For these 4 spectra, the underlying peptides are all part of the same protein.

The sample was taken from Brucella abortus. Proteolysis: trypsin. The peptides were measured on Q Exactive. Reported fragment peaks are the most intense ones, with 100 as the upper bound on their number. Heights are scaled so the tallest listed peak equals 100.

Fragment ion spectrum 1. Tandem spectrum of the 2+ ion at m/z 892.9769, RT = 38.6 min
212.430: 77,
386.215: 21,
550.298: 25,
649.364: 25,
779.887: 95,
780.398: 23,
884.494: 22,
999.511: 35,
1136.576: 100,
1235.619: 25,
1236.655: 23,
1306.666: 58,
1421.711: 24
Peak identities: 386.215 is y3, 884.494 is y8, 999.511 is y9, 1136.576 is y10, 1306.666 is y12, 1421.711 is y13, 779.887 is y14^2, 550.298 is b5, 649.364 is b6
Top candidate: LLHDAVHDNLTGLPNR - almost certain

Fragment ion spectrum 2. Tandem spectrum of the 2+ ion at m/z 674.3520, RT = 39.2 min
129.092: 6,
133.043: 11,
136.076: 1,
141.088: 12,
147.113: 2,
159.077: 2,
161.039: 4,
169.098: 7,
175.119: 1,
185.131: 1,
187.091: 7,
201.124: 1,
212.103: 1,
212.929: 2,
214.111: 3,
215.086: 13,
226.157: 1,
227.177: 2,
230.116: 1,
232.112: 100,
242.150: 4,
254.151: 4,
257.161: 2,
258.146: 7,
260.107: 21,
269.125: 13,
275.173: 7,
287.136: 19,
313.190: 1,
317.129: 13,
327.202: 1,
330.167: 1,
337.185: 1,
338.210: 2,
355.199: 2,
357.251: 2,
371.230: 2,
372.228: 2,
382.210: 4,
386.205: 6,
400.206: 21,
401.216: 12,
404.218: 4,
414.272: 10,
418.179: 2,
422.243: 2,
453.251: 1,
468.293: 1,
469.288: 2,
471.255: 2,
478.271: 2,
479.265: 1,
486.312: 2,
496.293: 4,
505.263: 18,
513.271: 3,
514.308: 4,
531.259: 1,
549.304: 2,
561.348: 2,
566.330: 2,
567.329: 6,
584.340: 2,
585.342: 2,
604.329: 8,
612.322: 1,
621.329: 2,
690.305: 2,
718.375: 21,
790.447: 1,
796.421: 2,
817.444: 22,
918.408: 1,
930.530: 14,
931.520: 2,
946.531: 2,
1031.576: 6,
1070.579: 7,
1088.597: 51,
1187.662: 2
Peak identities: 147.113 is y1, 275.173 is y2, 404.218 is y3, 505.263 is y4, 604.329 is y5, 718.375 is y6, 817.444 is y7, 930.530 is y8, 1031.576 is y9, 1088.597 is y10, 1187.662 is y11, 260.107 is b2, 317.129 is b3, 418.179 is b4, 531.259 is b5, 257.161 is y2-H2O, 258.146 is y2-NH3, 386.205 is y3-H2O, 1070.579 is y10-H2O, 612.322 is b6-H2O, 133.043 is a1, 232.112 is a2, 159.077 is int(GT), 201.124 is int(VT), 313.190 is int(VNV), 327.202 is int(LVN), 330.167 is int(VTE), 371.230 is int(VGTL)
Top candidate: C[Carbamidomethyl]VGTLVNVTEQK - almost certain

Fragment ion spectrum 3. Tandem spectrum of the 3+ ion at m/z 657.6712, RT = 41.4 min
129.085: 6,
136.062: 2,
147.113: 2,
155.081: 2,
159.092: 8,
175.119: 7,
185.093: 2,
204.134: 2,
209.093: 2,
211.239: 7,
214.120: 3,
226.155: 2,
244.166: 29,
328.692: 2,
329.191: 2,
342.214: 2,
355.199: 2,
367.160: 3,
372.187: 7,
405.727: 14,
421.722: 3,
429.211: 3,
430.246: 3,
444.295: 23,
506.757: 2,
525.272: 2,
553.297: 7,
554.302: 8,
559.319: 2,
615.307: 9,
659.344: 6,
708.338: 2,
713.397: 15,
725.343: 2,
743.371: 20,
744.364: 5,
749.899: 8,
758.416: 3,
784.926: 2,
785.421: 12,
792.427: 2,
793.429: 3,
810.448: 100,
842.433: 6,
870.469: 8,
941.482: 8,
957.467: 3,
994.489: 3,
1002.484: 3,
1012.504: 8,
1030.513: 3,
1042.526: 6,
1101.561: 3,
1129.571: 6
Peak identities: 175.119 is y1, 444.295 is y4, 559.319 is y5, 328.692 is y6^2, 713.397 is y7, 810.448 is y8, 405.727 is y8^2, 941.482 is y9, 1042.526 is y10, 1129.571 is y11, 429.211 is b4, 615.307 is b6, 743.371 is b7, 372.187 is b7^2, 842.433 is b8, 421.722 is b8^2, 1030.513 is b10, 129.085 is y2-NH3^2, 792.427 is y8-H2O, 793.429 is y8-NH3, 1012.504 is b10-H2O, 506.757 is b10-H2O^2, 155.081 is int(PG), 367.160 is int(PGPD)
Top candidate: NKGESVQVSTMPGPDGIVR - almost certain

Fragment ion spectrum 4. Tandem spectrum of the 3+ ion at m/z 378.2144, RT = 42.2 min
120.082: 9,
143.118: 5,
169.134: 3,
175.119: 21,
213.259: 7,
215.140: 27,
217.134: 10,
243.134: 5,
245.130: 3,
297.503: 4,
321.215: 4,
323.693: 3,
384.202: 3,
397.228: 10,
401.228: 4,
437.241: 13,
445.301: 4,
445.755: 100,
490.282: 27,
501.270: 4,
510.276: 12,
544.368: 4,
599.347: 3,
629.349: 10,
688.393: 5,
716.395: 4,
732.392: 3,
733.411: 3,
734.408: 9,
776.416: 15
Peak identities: 175.119 is y1, 490.282 is y4, 323.693 is y5^2, 397.228 is y6^2, 445.755 is y7^2, 297.503 is y7^3, 510.276 is y8^2, 243.134 is b2, 629.349 is y5-NH3, 776.416 is y6-NH3, 437.241 is y7-NH3^2, 501.270 is y8-H2O^2, 215.140 is a2, 217.134 is int(PF-CO), 245.130 is int(PF), 401.228 is int(PFR), 120.082 is immonium F
Top candidate: IEPFRPAFR - almost certain

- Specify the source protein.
  Sensory box/GGDEF domain/EAL domain protein (BruAb1_0503, Q57EP0).

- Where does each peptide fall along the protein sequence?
  NKGESVQVSTMPGPDGIVR (55-73), CVGTLVNVTEQK (513-524), LLHDAVHDNLTGLPNR (530-545), IEPFRPAFR (693-701).

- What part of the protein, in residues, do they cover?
  6%, that is 56 of 964 residues.